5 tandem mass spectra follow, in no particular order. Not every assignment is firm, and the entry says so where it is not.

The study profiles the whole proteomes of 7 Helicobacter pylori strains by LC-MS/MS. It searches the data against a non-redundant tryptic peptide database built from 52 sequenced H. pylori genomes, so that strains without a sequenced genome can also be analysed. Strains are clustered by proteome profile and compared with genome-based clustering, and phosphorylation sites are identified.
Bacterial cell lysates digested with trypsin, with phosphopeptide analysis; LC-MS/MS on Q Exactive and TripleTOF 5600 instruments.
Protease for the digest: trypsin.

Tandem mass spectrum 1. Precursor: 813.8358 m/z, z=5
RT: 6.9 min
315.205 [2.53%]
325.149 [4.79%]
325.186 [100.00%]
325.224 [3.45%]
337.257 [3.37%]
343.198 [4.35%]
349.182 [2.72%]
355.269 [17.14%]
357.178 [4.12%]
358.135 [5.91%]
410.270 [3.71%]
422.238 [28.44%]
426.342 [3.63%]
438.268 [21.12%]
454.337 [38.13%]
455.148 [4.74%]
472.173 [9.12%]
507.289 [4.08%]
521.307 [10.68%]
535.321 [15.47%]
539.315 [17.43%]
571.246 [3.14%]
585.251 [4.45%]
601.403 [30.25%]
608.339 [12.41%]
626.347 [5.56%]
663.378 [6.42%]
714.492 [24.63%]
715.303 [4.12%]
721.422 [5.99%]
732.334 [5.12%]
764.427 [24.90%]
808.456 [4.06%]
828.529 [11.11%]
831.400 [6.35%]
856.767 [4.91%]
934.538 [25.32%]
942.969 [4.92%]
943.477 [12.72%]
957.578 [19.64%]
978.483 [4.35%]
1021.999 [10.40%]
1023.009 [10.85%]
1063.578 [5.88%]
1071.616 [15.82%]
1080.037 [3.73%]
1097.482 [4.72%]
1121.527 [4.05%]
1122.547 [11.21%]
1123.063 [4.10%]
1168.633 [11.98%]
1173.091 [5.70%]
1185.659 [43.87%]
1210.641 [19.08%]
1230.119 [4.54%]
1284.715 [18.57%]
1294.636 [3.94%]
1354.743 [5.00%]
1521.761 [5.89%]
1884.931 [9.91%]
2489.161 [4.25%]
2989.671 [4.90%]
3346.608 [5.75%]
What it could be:
* KLLVINDFVAQAYAISAM[+15.9949]QENDLAQIGGIKC[+57.0215]EINAPK picked at isotope +3 (confidence 45%)
* KLLVINDFVAQAYAISAM[+15.9949]QEN[+0.9840]DLAQIGGIKC[+57.0215]EINAPK picked at isotope +2 (confidence 5%)
* something else (confidence 50%)
The extra dalton could be deamidation or an isotope peak.
Labelled peaks, taking the likeliest candidate: [(454.337, "b4"), (355.269, "b3"), (831.400, "y7"), (426.342, "a4"), (337.257, "b3-H2O"), (315.205, "y3")]

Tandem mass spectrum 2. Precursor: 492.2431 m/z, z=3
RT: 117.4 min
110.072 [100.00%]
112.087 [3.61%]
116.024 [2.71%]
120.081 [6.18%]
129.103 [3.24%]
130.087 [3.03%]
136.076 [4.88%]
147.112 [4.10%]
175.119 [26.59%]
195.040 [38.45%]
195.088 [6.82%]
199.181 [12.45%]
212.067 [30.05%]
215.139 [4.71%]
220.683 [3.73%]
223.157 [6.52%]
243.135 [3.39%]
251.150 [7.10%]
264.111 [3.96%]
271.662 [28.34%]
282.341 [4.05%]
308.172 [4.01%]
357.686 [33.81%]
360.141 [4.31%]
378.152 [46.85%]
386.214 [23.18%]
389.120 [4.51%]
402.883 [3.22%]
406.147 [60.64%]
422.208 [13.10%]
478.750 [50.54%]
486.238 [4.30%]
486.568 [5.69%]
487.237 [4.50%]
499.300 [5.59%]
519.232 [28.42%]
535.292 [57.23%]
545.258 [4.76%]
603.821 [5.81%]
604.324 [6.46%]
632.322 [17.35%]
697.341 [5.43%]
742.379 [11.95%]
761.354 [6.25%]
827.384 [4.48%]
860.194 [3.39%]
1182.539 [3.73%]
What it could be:
* N[-17.0265]NGHLIEGDRPNR (confidence 40%)
* NN[-17.0265]GHLIEGDRPNR (confidence 35%)
* something else (confidence 25%)
These differ only in where the modification sits.
Labelled peaks, taking the likeliest candidate: [(110.072, "immonium H"), (406.147, "b4"), (535.292, "y9^2+"), (478.750, "y8^2+"), (378.152, "a4"), (195.040, "b2-NH3"), (357.686, "y6^2+"), (212.067, "b2"), (519.232, "b5"), (271.662, "y4^2+"), (175.119, "y1"), (386.214, "y3"), (632.322, "b6"), (422.208, "y7^2+"), (251.150, "int. HL"), (195.088, "int. GH"), (223.157, "int. HL-CO"), (604.324, "a6"), (761.354, "b7"), (603.821, "y10^2+"), (486.568, "p-NH3^3+"), (697.341, "y6-NH3"), (545.258, "b10^2+"), (215.139, "int. IE-CO"), (389.120, "b4-NH3"), (486.238, "p-H2O^3+"), (308.172, "int. GHL"), (112.087, "immonium R-NH3"), (243.135, "int. IE"), (402.883, "y10^3+")]

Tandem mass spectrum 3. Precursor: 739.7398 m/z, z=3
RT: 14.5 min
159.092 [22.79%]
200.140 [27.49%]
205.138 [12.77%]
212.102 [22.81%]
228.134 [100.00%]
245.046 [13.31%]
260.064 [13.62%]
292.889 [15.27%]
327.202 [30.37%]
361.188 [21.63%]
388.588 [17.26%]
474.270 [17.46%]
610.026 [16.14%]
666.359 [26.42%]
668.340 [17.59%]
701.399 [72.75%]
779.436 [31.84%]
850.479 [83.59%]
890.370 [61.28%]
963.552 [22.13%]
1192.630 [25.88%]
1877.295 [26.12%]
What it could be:
* [+57.0215]-VAVFNLPDLNNLAITNYIR (confidence 40%)
* something else (confidence 60%)
Labelled peaks: [(228.134, "b2"), (850.479, "y7"), (701.399, "b6"), (779.436, "y6"), (327.202, "b3"), (200.140, "a2"), (666.359, "y5"), (963.552, "y8"), (361.188, "int. VFN"), (474.270, "b4")]

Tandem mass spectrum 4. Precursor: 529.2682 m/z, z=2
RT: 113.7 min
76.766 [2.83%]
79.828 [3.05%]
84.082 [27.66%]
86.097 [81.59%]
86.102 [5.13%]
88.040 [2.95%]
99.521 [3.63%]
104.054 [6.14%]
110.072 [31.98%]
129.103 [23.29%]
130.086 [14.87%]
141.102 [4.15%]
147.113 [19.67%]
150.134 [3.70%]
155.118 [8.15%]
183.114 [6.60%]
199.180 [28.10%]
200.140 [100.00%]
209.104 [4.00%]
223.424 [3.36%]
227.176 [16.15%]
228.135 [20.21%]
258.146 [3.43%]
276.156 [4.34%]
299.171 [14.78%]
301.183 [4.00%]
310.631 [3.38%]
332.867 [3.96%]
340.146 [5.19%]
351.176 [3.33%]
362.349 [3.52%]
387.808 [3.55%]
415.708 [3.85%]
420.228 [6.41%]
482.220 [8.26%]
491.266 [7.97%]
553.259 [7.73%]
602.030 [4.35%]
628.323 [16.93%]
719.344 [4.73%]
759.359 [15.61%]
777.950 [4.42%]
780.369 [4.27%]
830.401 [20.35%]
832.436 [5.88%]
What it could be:
* NIAMHAAAMK (confidence 99%)
Molecular formula: C44H76N14O12S2 | Calculated mass: 1056.5209 Da | Matched intensity: 73% | Species: Helicobacter pylori | Residues whose order the peaks leave open: N1-I2, A7-M9
Labelled peaks: [(200.140, "a2"), (86.097, "immonium L/I"), (110.072, "immonium H"), (84.082, "immonium K-NH3"), (129.103, "y1-H2O"), (830.401, "y8"), (228.135, "b2"), (147.113, "y1"), (628.323, "y6"), (759.359, "y7"), (130.086, "y1-NH3"), (299.171, "b3"), (491.266, "y5"), (420.228, "y4"), (104.054, "immonium M"), (340.146, "int. AMH"), (209.104, "int. HA"), (415.708, "y8^2+"), (351.176, "int. HAAA")]

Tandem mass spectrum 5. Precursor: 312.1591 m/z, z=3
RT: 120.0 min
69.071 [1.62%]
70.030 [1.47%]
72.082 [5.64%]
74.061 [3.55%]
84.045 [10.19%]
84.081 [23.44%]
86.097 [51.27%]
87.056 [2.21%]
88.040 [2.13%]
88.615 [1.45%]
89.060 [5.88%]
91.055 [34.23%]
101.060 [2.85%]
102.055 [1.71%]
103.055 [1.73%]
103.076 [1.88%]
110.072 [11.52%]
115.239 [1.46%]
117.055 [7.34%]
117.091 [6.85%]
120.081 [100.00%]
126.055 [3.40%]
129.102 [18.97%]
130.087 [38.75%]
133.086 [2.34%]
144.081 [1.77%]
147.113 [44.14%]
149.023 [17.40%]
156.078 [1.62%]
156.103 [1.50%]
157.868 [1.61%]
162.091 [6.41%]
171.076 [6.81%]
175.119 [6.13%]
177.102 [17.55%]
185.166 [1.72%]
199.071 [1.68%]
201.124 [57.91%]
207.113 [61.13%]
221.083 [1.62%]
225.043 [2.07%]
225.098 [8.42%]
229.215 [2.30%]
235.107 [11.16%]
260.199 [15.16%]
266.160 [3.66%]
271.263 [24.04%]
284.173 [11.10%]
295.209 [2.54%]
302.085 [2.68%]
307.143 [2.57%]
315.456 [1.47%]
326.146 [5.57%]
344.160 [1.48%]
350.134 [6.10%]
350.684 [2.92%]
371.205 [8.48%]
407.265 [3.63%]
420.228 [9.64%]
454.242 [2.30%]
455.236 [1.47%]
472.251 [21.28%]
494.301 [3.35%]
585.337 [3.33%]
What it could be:
* SFDITSHK (confidence 99%)
Molecular formula: C41H63N11O14 | Calculated mass: 933.4556 Da | Matched intensity: 63% | Peptide ends: one end was not made by the enzyme | Residues whose order the peaks leave open: S1-F2
Labelled peaks: [(120.081, "immonium F"), (207.113, "a2"), (86.097, "immonium L/I"), (147.113, "y1"), (130.087, "y1-NH3"), (84.081, "immonium K-NH3"), (472.251, "y4"), (129.102, "y1-H2O"), (177.102, "y3-H2O^2+"), (110.072, "immonium H"), (235.107, "b2"), (284.173, "y2"), (371.205, "y3"), (225.098, "int. SH"), (350.134, "b3"), (326.146, "int. TSH"), (266.160, "y2-H2O"), (74.061, "y1^2+"), (585.337, "y5"), (350.684, "y6^2+"), (454.242, "y4-H2O"), (88.040, "immonium D")]